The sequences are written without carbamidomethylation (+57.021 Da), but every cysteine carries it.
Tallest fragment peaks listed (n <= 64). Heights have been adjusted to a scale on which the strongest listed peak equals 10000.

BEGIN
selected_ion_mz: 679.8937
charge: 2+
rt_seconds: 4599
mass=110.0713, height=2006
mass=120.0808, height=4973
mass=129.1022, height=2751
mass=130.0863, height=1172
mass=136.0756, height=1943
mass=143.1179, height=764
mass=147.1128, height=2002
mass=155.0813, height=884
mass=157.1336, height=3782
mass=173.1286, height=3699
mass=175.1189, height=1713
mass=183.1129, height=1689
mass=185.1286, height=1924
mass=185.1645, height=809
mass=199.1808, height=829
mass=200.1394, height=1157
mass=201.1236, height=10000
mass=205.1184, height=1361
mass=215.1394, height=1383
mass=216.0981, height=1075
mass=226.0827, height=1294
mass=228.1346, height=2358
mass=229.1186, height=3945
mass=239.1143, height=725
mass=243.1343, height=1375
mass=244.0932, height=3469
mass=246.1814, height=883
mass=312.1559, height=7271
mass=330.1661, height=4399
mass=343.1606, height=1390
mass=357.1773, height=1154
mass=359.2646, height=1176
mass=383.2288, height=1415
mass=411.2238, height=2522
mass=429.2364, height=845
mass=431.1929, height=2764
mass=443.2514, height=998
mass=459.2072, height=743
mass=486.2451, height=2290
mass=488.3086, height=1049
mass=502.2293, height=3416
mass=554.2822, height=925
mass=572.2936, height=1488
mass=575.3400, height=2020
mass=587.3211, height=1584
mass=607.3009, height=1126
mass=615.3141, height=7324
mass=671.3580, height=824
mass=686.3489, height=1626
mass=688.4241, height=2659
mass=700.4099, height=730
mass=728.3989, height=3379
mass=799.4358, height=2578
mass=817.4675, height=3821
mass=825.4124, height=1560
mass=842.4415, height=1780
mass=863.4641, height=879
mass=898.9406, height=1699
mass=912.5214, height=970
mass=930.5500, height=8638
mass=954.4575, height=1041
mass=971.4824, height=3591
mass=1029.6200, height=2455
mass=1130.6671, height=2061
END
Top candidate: N(+0.98)LTVLELSELVK
Chance of being right: 0.98
Modified residues: deamidation on N1
Calculated mass: 1357.7704 Da
Precursor mass error: +1.8 ppm
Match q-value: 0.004
Observed mass: 1357.773 Da
Peak identities: y(1)-H2O (129.1022) | y(1)-NH3 (130.0863) | y(1) (147.1128) | a(2) (201.1236) | b(2) (229.1186) | y(2) (246.1814) | b(3)-H2O (312.1559) | b(3) (330.1661) | y(3) (359.2646) | b(4)-H2O (411.2238) | b(4) (429.2364) | TVLE internal (443.2514) | ELSE internal (459.2072) | y(4) (488.3086) | y(5) (575.3400) | b(6) (671.3580) | y(6) (688.4241) | y(7) (817.4675) | y(8) (930.5500) | y(9) (1029.6200) | y(10) (1130.6671)

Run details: The proteins were cleaved with trypsin. The instrument in this experiment was Orbitrap Exploris 480; ions were fragmented by HCD.